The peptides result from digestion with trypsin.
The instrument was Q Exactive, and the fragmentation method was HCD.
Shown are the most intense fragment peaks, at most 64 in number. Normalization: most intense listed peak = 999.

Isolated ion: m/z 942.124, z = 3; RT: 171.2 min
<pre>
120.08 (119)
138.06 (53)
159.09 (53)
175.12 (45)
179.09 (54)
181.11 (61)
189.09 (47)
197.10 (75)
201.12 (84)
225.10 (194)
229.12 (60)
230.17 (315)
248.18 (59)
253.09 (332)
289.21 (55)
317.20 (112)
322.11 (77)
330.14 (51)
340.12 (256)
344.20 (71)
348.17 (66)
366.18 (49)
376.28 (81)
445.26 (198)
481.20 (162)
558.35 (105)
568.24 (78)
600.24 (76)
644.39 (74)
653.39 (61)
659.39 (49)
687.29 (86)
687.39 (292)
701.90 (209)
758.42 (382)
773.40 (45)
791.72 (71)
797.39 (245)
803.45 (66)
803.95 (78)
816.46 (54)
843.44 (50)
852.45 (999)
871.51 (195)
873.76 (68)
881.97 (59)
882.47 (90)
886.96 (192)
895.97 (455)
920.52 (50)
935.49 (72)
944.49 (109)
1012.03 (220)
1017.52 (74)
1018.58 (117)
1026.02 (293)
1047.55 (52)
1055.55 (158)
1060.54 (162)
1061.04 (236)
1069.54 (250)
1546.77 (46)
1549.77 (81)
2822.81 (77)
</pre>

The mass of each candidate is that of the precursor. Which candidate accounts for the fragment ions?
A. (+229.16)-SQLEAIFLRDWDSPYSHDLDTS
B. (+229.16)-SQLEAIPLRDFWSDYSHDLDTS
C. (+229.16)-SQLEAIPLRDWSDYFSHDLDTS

(+229.16)-SQLEAIFLRDWDSPYSHDLDTS, option A. For the b and y ions, the match counts are 15 for A, 10 for B and 10 for C.

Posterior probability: 0.99
Peaks accounted for: b12++ = 852.45, b13++ = 895.97, b5+ = 758.42, internal HD = 253.09, cleaved tag = 230.17, b15++ = 1026.02, b4+ = 687.39, internal SHD = 340.12, b16++ = 1069.54, b16-NH3++ = 1061.04, b10++ = 701.90, b2+ = 445.26, b6+ = 871.51, internal SH = 225.10, b13-H2O++ = 886.96, internal HDLD = 481.20, b16-H2O++ = 1060.54, imm F = 120.08, b7+ = 1018.58, b1+ = 317.20, b14++ = 944.49, b3+ = 558.35, y6+ = 687.29, internal DL-CO = 201.12, internal SHD-H2O = 322.11, internal PYSHD = 600.24, internal SH-CO = 197.10, b9++ = 644.39, b15-NH3++ = 1017.52, b14-H2O++ = 935.49, internal DL = 229.12, a1+ = 289.21, imm W = 159.09, b12-H2O++ = 843.44, a4+ = 659.39, internal HDL = 366.18, y2-H2O+ = 189.09